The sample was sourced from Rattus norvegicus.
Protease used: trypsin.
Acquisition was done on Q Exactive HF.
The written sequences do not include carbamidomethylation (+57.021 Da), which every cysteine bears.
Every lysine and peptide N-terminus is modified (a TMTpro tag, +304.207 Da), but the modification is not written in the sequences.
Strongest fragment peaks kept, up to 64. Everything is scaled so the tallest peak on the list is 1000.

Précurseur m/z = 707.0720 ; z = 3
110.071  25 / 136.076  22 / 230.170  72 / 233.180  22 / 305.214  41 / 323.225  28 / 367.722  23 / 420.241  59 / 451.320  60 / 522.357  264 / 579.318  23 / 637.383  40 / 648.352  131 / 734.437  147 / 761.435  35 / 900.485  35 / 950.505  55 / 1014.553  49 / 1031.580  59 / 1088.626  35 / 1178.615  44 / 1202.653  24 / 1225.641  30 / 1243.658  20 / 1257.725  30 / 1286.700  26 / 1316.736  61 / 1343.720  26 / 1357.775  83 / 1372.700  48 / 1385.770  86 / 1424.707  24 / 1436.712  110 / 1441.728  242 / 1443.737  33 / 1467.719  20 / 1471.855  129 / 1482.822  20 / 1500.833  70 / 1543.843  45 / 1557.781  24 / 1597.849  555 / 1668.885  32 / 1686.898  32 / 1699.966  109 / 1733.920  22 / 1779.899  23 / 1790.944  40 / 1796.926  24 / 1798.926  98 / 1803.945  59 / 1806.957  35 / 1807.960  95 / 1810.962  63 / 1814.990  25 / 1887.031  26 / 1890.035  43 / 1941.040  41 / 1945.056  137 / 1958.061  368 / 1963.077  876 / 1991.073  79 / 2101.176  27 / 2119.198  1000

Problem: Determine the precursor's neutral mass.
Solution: 2118.194 Da, the result of (m/z minus 1.00728) times 3.

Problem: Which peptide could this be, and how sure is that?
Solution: DLDINRPGTVPN[Deamidated]AK
Match probability: 0.99
Runners-up: nothing close

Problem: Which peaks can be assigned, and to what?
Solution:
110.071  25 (none) / 136.076  22 (none) / 230.170  72 (none) / 233.180  22 (none) / 305.214  41 (tag ion) / 323.225  28 (none) / 367.722  23 (y4²⁺) / 420.241  59 (b1) / 451.320  60 (y1) / 522.357  264 (y2) / 579.318  23 (none) / 637.383  40 (y3) / 648.352  131 (b3) / 734.437  147 (y4) / 761.435  35 (b4) / 900.485  35 (none) / 950.505  55 (none) / 1014.553  49 (b6-NH3) / 1031.580  59 (b6) / 1088.626  35 (y8) / 1178.615  44 (none) / 1202.653  24 (none) / 1225.641  30 (none) / 1243.658  20 (none) / 1257.725  30 (none) / 1286.700  26 (b9) / 1316.736  61 (none) / 1343.720  26 (none) / 1357.775  83 (a10) / 1372.700  48 (none) / 1385.770  86 (b10) / 1424.707  24 (none) / 1436.712  110 (none) / 1441.728  242 (none) / 1443.737  33 (none) / 1467.719  20 (none) / 1471.855  129 (y11) / 1482.822  20 (b11) / 1500.833  70 (none) / 1543.843  45 (none) / 1557.781  24 (none) / 1597.849  555 (b12) / 1668.885  32 (b13) / 1686.898  32 (none) / 1699.966  109 (y13) / 1733.920  22 (none) / 1779.899  23 (none) / 1790.944  40 (none) / 1796.926  24 (none) / 1798.926  98 (none) / 1803.945  59 (none) / 1806.957  35 (none) / 1807.960  95 (none) / 1810.962  63 (none) / 1814.990  25 (none) / 1887.031  26 (none) / 1890.035  43 (none) / 1941.040  41 (none) / 1945.056  137 (none) / 1958.061  368 (none) / 1963.077  876 (none) / 1991.073  79 (none) / 2101.176  27 (none) / 2119.198  1000 (parent)

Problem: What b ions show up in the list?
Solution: b1, b3, b4, b6, b9, b10, b11, b12 and b13.

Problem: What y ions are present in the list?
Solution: y1, y2, y3, y4, y8, y11 and y13.

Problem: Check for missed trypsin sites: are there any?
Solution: Count: 0.

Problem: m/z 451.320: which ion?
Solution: m/z 451.320 = y1; the last residue (K), charge 1+.